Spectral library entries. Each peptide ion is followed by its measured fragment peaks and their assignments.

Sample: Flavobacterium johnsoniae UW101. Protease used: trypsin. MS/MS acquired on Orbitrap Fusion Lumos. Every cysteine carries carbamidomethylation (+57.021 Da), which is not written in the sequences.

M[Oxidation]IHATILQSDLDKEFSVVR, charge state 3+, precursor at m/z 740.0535
162.091; 102 / 166.061; 87 / 169.133; 132 / 175.118; 284 "y1" / 187.143; 162 /
199.180; 158 "internal IL-CO" / 199.270; 85 / 209.103; 330 "internal HA" / 226.118; 136 / 227.174; 80 "internal IL" /
233.131; 503 "a2" / 242.149; 92 "internal LQ" / 244.128; 168 "internal DK" / 251.150; 120 "internal IH" / 268.165; 246 /
274.186; 113 "y2" / 303.214; 107 / 325.155; 197 / 334.187; 201 "b3-CH4SO" / 350.181; 77 /
359.292; 79 / 398.185; 208 "b3" / 405.222; 134 "b4-CH4SO" / 413.331; 90 / 432.750; 305 "y7++" /
433.214; 86 / 460.288; 235 "y4" / 469.221; 112 "b4" / 526.238; 79 / 536.318; 102 /
546.806; 121 "y9++" / 570.269; 152 "b5" / 607.355; 681 "y5" / 647.835; 186 "y11++" / 653.349; 506 "y17+++" /
655.355; 90 "a6" / 665.343; 267 "b6-H2O" / 683.353; 333 "b6" / 703.353; 161 "y12-NH3++" / 719.057; 158 /
732.433; 85 "b7-CH4SO" / 736.397; 777 "y6" / 763.146; 90 / 768.405; 240 "y13++" / 796.437; 402 "b7" /
824.953; 135 "y14++" / 836.282; 89 / 844.501; 108 / 864.492; 558 "y7" / 866.448; 102 /
875.471; 341 "y15++" / 910.991; 476 "y16++" / 962.497; 183 "y8-NH3" / 979.518; 999 "y8" / 1092.600; 269 "y9" /
1126.556; 155 "b10" / 1207.624; 332 "y10" / 1294.660; 644 "y11" / 1405.706; 205 / 1422.714; 211 "y12" /
1535.792; 191 "y13" / 1536.821; 141 / 1863.505; 90 / 1926.257; 97
P(correct): 0.99

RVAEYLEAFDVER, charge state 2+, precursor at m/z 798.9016
136.075; 69 "imm(Y)" / 147.112; 33 / 157.108; 80 "y1-H2O" / 158.092; 48 "y1-NH3" / 159.091; 224 /
169.133; 49 / 171.112; 33 "internal VA" / 175.118; 517 "y1" / 187.107; 25 / 197.128; 41 /
201.123; 32 "internal VE-CO" / 211.155; 150 / 225.098; 121 / 229.118; 27 "internal VE" / 239.150; 43 "b2-NH3" /
256.176; 26 "b2" / 258.160; 32 / 263.102; 36 "internal FD" / 268.165; 24 / 269.124; 65 /
287.134; 72 "y2-NH3" / 304.161; 58 "y2" / 372.166; 32 / 386.203; 45 "y3-NH3" / 403.229; 618 "y3" /
439.230; 56 "b4-NH3" / 456.255; 129 "b4" / 602.295; 30 "b5-NH3" / 619.318; 74 "b5" / 665.324; 37 "y5" /
732.401; 112 "b6" / 736.359; 159 "y6" / 781.394; 30 / 783.335; 25 / 789.896; 41 "p-H2O++" /
790.389; 639 "p-NH3++" / 833.368; 28 / 833.449; 44 "a7" / 844.412; 49 "b7-NH3" / 861.443; 263 "b7" /
865.403; 52 "y7" / 904.484; 36 "a8" / 915.455; 42 "b8-NH3" / 932.479; 129 "b8" / 978.487; 87 "y8" /
1005.437; 27 / 1034.524; 27 / 1051.550; 57 "a9" / 1079.546; 82 "b9" / 1096.573; 40 /
1122.590; 71 / 1141.545; 179 "y9" / 1177.546; 174 "b10-NH3" / 1194.573; 999 "b10" / 1270.588; 56 "y10" /
1293.642; 64 "b11" / 1341.625; 193 "y11" / 1378.676; 29 / 1394.684; 106 "a12" / 1405.653; 28 "b12-NH3" /
1422.681; 171 "b12" / 1440.691; 163 "y12" / 1450.665; 33 / 1537.741; 74
P(correct): 0.99

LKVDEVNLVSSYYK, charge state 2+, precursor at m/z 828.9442
136.075; 528 "imm(Y)" / 147.112; 290 "y1" / 164.884; 84 / 165.860; 110 / 178.208; 207 /
197.164; 157 / 221.201; 97 / 222.281; 127 / 225.158; 112 "b2-NH3" / 228.133; 98 "internal NL" /
242.186; 905 "b2" / 256.165; 467 / 310.176; 616 "y2" / 323.243; 147 "b3-H2O" / 327.202; 237 "internal VNL" /
341.254; 409 "b3" / 343.161; 141 "internal EVN" / 343.197; 121 "internal KVD" / 344.143; 204 "internal VDE" / 456.281; 128 "b4" /
458.188; 177 "internal DEVN" / 473.238; 246 "y3" / 560.270; 434 "y4" / 570.299; 114 / 571.270; 211 /
642.346; 173 / 647.302; 999 "y5" / 670.337; 317 / 692.391; 122 / 728.987; 118 /
746.371; 538 "y6" / 769.399; 113 / 772.402; 179 "y13++" / 772.902; 315 "y13++ 13C" / 798.437; 181 "b7" /
820.523; 99 / 859.452; 225 "y7" / 973.495; 662 "y8" / 1043.780; 136 / 1072.561; 378 "y9" /
1125.357; 119 / 1166.632; 150 "b11-H2O" / 1184.642; 121 "b11" / 1201.617; 182 "y10" / 1202.611; 221 "y10 13C" /
1276.393; 134 / 1316.632; 985 "y11" / 1415.704; 908 "y12" / 1416.702; 929 "y12 13C"
P(correct): 0.99

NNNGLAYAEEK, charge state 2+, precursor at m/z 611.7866
113.193; 74 / 120.080; 176 / 129.102; 999 "y1-H2O" / 130.086; 132 "y1-NH3" / 136.075; 113 "imm(Y)" /
147.112; 360 "y1" / 150.352; 94 / 164.795; 100 / 174.287; 103 / 175.118; 124 /
184.071; 171 / 186.086; 124 / 186.123; 280 / 212.066; 299 "b2-NH3" / 229.093; 311 "b2" /
240.133; 268 / 258.145; 172 "y2-H2O" / 260.195; 209 / 276.155; 260 "y2" / 326.109; 118 "b3-NH3" /
338.291; 132 / 339.168; 125 / 348.159; 121 / 383.131; 192 "b4-NH3" / 387.186; 143 "y3-H2O" /
409.236; 166 / 451.191; 172 / 459.368; 141 / 476.234; 562 "y4" / 545.680; 154 /
578.196; 128 / 602.320; 156 / 639.298; 339 "y5" / 662.192; 131 / 710.335; 750 "y6" /
753.935; 143 / 823.416; 151 "y7" / 848.427; 190 / 880.438; 394 "y8" / 947.517; 150 /
965.453; 203 / 994.491; 216 "y9" / 1036.508; 160
P(correct): 0.99

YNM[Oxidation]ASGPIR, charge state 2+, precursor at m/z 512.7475
110.071; 145 / 129.102; 135 / 136.075; 802 "imm(Y)" / 147.112; 105 / 175.119; 213 "y1" /
185.165; 217 / 191.083; 53 "internal M[Oxidation]A-CO" / 219.079; 74 "internal M[Oxidation]A" / 228.134; 70 / 233.092; 227 /
239.081; 331 / 241.155; 60 / 250.118; 79 "a2" / 251.150; 248 / 252.109; 65 /
253.093; 64 / 256.108; 61 / 260.197; 77 / 261.087; 182 "b2-NH3" / 262.086; 118 "internal NM[Oxidation]" /
262.140; 94 / 267.116; 55 / 278.113; 344 "b2" / 286.212; 61 / 342.195; 107 /
344.124; 63 / 353.146; 52 / 358.209; 64 / 361.151; 78 "b3-CH4SO" / 366.177; 90 /
382.191; 60 / 385.255; 83 "y3" / 387.167; 77 / 390.704; 69 / 408.122; 117 "b3-NH3" /
425.149; 132 "b3" / 438.246; 88 / 442.277; 440 "y4" / 463.231; 84 / 472.235; 423 /
480.750; 57 "p-CH4SO++" / 504.285; 101 / 529.309; 917 "y5" / 539.330; 116 / 600.346; 999 "y6" /
616.341; 81 / 652.365; 55 / 654.320; 63 / 656.360; 56 / 666.357; 60 /
670.385; 53 / 683.383; 537 "y7-CH4SO" / 686.383; 58 / 729.423; 56 / 747.381; 455 "y7" /
755.404; 95 / 767.403; 132 / 780.402; 59 / 796.461; 71 / 797.422; 213 "y8-CH4SO" /
808.396; 73 / 814.441; 102 / 861.424; 130 "y8" / 872.392; 83
P(correct): 0.99

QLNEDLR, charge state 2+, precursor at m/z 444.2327
101.071; 38 "a1" / 112.087; 14 "imm(R-NH3)" / 129.066; 44 / 129.102; 12 / 141.066; 45 /
156.113; 13 / 158.092; 32 "y1-NH3" / 169.134; 23 / 175.119; 176 "y1" / 196.145; 303 /
197.128; 429 / 201.124; 10 / 214.155; 161 "a2" / 216.098; 19 "internal NE-CO" / 224.139; 138 "b2-H2O" /
225.124; 82 "b2-NH3" / 226.082; 22 "internal NE-H2O" / 228.135; 14 "internal LN" / 242.150; 21 "b2" / 244.093; 38 "internal NE" /
253.166; 15 / 271.177; 40 "y2-NH3" / 276.133; 14 / 276.625; 13 / 285.138; 14 /
288.203; 999 "y2" / 294.145; 23 / 298.188; 11 / 305.651; 72 / 306.635; 42 /
325.067; 10 / 338.183; 40 "b3-H2O" / 339.167; 69 "b3-NH3" / 359.120; 30 "internal NED" / 368.195; 10 /
386.203; 12 "y3-NH3" / 403.230; 160 "y3" / 408.758; 11 / 426.717; 11 / 435.228; 144 "p-H2O++" /
439.230; 13 / 467.225; 44 "b4-H2O" / 514.263; 66 "y4-H2O" / 532.273; 126 "y4" / 542.257; 22 /
563.366; 14 / 565.227; 22 / 582.252; 200 "b5-H2O" / 593.268; 24 / 611.279; 65 /
612.273; 18 / 628.305; 23 "y5-H2O" / 629.289; 132 "y5-NH3" / 639.273; 45 / 646.315; 564 "y5" /
657.284; 101 / 719.456; 33 / 759.399; 101 "y6" / 770.369; 30
P(correct): 0.99